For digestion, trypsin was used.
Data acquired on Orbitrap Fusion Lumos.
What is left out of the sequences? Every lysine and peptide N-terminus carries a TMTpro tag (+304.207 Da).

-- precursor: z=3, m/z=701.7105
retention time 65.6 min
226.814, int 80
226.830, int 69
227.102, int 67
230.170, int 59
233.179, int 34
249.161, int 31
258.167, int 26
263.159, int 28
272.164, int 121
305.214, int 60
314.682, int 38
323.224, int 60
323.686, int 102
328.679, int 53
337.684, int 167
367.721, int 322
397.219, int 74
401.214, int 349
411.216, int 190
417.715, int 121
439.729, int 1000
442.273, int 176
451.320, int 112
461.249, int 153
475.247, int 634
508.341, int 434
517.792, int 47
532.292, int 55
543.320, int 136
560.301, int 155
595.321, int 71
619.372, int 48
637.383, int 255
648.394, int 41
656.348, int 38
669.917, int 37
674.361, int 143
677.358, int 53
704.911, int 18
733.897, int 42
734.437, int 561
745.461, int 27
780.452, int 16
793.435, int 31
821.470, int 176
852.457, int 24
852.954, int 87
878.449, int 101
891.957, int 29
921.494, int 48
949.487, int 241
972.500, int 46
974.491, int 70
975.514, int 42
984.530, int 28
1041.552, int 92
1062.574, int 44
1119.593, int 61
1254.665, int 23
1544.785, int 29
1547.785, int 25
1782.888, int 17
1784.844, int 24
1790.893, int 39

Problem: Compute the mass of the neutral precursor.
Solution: 2102.110 Da, obtained as 3 × (m/z − 1.00728).

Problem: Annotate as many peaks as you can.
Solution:
227.102 → int(PE)
263.159 → b2-H2O++
272.164 → b2++
305.214 → whole tag
328.679 → b3-H2O++
337.684 → b3++
367.721 → y4++
411.216 → b4++
439.729 → b5++
442.273 → b1
451.320 → y1
475.247 → b6++
508.341 → y2
543.320 → b2
560.301 → b8++
619.372 → y3-H2O
637.383 → y3
656.348 → b3-H2O
674.361 → b3
734.437 → y4
821.470 → y5
878.449 → b5
921.494 → a6
949.487 → b6
984.530 → y6
1041.552 → y7
1062.574 → b7
1119.593 → b8

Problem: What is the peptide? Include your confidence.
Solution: HTMFGAIGYSPEGK
Match probability: 99%

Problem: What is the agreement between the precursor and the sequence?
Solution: theoretical_mz=701.7111; error=-0.9 ppm.

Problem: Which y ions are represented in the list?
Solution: y1, y2, y3, y4, y5, y6 and y7.